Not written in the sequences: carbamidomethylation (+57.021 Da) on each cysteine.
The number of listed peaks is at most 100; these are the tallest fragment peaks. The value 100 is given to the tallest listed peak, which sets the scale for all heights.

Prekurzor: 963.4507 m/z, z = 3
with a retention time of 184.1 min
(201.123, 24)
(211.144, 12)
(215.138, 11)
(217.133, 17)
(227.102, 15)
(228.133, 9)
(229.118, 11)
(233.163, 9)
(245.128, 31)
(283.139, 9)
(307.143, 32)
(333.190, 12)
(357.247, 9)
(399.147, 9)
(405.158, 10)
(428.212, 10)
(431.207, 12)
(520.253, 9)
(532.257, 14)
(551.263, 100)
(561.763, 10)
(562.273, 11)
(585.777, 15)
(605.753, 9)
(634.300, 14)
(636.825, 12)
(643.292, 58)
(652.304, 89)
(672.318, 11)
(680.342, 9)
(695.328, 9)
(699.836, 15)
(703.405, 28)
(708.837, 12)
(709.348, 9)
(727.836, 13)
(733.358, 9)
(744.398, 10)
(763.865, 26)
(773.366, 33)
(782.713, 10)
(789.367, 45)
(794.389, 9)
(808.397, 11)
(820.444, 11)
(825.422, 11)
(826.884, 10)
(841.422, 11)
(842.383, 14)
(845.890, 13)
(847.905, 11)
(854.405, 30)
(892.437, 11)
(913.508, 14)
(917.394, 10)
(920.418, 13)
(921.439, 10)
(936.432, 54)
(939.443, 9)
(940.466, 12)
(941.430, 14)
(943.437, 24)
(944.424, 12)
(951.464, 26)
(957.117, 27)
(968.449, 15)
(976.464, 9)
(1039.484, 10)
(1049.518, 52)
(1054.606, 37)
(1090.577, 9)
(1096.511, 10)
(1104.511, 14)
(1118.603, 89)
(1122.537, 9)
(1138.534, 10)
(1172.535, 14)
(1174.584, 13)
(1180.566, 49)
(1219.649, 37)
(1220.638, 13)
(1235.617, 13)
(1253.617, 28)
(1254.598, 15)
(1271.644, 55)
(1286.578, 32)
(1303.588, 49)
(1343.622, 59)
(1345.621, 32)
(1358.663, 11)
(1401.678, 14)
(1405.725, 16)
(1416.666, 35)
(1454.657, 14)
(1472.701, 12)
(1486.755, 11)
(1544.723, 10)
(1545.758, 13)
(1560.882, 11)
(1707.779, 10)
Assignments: 551.263 [y4], 652.304 [y5], 1343.622 [y10], 643.292 [b12-18^2], 936.432 [y7], 1049.518 [y8], 1180.566 [y9], 1303.588 [b12], 789.367 [y6], 1416.666 [b13], 307.143 [y2], 1286.578 [b12-17], 245.128 [int(PF)], 854.405 [b15^2], 957.117 [prec-18^3], 763.865 [b14-18^2], 943.437 [b9-17], 201.123 [int(LD-28)], 217.133 [int(PF-28)], 585.777 [b11-18^2], 699.836 [b13-18^2], 634.300 [y5-18], 1454.657 [y11-17], 842.383 [b8-17], 727.836 [y11-17^2], 845.890 [b15-17^2], 708.837 [b13^2], 215.138 [int(TL)], 229.118 [int(LD)], 672.318 [y10^2], 1707.779 [b15], 1544.723 [b14], 405.158 [int(PFC)], 976.464 [b17^2]
Peptide matches:
1. QAGSDRPFTLDDLQYMIFHTPFCK as its M+1 isotope: favoured
2. QAGSDRPFTLDDLQ(+0.98)YMIFHTPFCK: outside chance
Protein match: Hydroxymethylglutaryl-CoA synthase, mitochondrial (HMGCS2, P54868)
Protein positions: 283-306
Precursor neutral mass: 2887.330 Da (M+1 peak)

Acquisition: Source organism: Homo sapiens. Recorded for this sample: material: colon mucosal biopsy (sigmoid colon); clinical group: healthy; treatment: RNAlater; time: 0 min before stabilization; method: label-free nanoLC-MS/MS, Q Exactive Plus, positive HCD. Protease: trypsin. Fragmentation by HCD.